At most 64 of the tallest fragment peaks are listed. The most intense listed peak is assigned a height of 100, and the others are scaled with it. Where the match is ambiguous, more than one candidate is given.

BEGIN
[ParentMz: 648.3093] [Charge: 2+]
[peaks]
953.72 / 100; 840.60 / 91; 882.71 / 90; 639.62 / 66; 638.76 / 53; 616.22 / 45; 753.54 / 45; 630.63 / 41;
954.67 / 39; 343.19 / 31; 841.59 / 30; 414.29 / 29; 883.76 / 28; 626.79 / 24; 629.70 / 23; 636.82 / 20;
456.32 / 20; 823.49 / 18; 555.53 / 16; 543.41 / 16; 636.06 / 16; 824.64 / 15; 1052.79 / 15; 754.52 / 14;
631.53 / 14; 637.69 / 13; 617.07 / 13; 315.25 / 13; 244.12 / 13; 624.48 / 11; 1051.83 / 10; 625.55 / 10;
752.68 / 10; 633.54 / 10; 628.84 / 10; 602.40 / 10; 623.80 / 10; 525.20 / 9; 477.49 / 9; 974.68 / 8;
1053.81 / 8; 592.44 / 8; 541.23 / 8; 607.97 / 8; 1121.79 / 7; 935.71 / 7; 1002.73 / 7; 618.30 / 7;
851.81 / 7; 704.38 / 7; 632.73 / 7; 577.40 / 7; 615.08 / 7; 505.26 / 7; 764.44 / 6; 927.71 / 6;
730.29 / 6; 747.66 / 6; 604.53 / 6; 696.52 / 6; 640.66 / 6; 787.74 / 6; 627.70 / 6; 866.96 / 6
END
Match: DAGVISGM[+15.9949]NIM[+15.9949]R
Confidence: 99%
Close rivals: -
Modifications: oxidation on M8 and oxidation on M11
Elemental formula: C51H90N16O19S2
Theoretical neutral mass: 1294.6010 Da
Precursor error: +2.4 ppm
Bonds covered: 9 of 11
Neutral mass: 1294.604 Da
Annotation:
244.12  b3
315.25  a4
343.19  b4
456.32  b5
477.49  y8++
543.41  b6
555.53  y10++
639.62  parent-H2O++
696.52  y5
747.66  b8
753.54  y6
754.52  y6 13C
823.49  y7-NH3
840.60  y7
841.59  y7 13C
935.71  y8-H2O
953.72  y8
954.67  y8 13C
974.68  b10
1052.79  y9
1053.81  y9 13C
1121.79  b11

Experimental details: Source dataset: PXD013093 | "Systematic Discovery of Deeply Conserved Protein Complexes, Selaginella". Sample origin: Selaginella moellendorffii. Experimental condition: run type: fraction series; material: green tissue; extract: native protein extract, size exclusion chromatography; fraction: SEC fraction 20. Digestion: trypsin. Recorded on Orbitrap Fusion Lumos. Expect fragment mass errors of up to 0.5 m/z.